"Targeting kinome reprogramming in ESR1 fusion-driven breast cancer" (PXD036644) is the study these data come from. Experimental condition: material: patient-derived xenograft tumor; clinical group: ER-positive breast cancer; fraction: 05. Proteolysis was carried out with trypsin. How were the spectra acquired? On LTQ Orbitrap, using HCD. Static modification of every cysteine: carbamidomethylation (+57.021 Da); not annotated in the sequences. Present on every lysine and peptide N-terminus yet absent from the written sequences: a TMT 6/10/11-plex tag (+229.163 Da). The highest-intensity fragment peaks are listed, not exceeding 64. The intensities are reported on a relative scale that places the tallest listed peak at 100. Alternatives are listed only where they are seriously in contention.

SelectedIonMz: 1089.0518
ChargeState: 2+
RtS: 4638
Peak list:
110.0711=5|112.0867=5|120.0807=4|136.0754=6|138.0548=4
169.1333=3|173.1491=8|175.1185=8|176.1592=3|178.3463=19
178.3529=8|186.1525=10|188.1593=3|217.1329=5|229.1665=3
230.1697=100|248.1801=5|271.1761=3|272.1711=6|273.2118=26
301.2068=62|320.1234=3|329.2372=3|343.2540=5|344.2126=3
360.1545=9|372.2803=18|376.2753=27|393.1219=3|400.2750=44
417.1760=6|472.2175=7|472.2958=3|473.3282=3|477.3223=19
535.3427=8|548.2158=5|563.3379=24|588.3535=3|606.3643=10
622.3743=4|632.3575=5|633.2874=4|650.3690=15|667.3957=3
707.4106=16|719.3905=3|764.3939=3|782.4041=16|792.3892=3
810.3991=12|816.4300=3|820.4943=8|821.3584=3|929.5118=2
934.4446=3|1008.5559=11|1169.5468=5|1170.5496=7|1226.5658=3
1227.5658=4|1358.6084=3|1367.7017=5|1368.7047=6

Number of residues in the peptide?
The peptide has 15 residues.

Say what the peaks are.
376.2753 -> y(1) +K | 477.3223 -> y(2) +T | 606.3643 -> y(3) +E | 707.4106 -> y(4) +T | 820.4943 -> y(5) +I | 1008.5559 -> y(7) +GM | 1367.7017 -> y(10) +PFD | 301.2068 -> b(1) +A | 400.2750 -> b(2) +V | 563.3379 -> b(3) +Y | 650.3690 -> b(4) +S | 810.3991 -> b(5) +C | 1169.5468 -> b(8) +PFD | 1226.5658 -> b(9) +G | 588.3535 -> y(3)-H2O | 632.3575 -> b(4)-H2O | 792.3892 -> b(5)-H2O | 273.2118 -> a(1) | 372.2803 -> a(2) | 535.3427 -> a(3) | 622.3743 -> a(4) | 782.4041 -> a(5) | 320.1234 -> int. FDG | 360.1545 -> int. PFD | 417.1760 -> int. PFDG | 548.2158 -> int. PFDGM | 120.0807 -> immonium F | 136.0754 -> immonium Y | 230.1697 -> cleaved tag | 1170.5496 -> b(8) isotope | 1227.5658 -> b(9) isotope | 1368.7047 -> y(10) isotope

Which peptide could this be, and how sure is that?
AVYSCPFDGMITETK
Match confidence: very strong, 99%

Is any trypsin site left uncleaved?
Count: 0.

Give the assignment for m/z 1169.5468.
The peak at m/z 1169.5468 comes from b(8), that is, the first 8 residues (AVYSCPFD), charge 1+.

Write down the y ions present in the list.
y1, y2, y3, y4, y5, y7 and y10.